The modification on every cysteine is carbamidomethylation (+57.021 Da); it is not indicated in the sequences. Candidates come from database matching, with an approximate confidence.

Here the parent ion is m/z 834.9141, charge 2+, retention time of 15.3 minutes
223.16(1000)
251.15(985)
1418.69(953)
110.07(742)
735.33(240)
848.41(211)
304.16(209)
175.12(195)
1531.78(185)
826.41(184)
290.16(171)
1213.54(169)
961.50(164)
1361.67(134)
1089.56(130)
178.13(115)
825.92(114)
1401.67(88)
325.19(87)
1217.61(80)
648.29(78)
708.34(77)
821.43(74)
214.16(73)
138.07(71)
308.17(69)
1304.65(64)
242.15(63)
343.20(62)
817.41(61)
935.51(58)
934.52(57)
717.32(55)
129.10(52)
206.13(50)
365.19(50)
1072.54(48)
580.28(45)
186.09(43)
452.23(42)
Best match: QITIPSQEQEH(+15.99)SQK, probability 0.30; else HSQVGQGQSSGPRTSR, probability 0.10; else QITIP(+15.99)SQEQEHSQK, probability 0.05
Explained peaks for the leading candidate: [(110.07, "imm H"), (129.10, "y(1)-H2O"), (214.16, "a(2)"), (242.15, "b(2)"), (325.19, "b(3)-H2O"), (343.20, "b(3)"), (825.92, "precursor-H2O(2+)"), (826.41, "precursor-NH3(2+)"), (1213.54, "y(10)")]

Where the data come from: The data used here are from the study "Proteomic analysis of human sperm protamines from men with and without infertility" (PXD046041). Taxonomy: Homo sapiens. The study assesses protamine isoforms and post-translational modifications in human sperm to find how they differ in infertile men with reduced sperm motility or low sperm count. Sperm from fertile normozoospermic men, infertile asthenozoospermic men and infertile oligoasthenoteratozoospermic men were analysed by top-down and bottom-up LC-MS. These bottom-up runs digest gel-isolated protamine bands with trypsin, chymotrypsin or elastase. Conditions of this sample: material: sperm; extract: acid-extracted protamines, gel bands of protamine 1 and 2. Cleaved with trypsin. Tandem mass spectra were obtained on Orbitrap Fusion Lumos.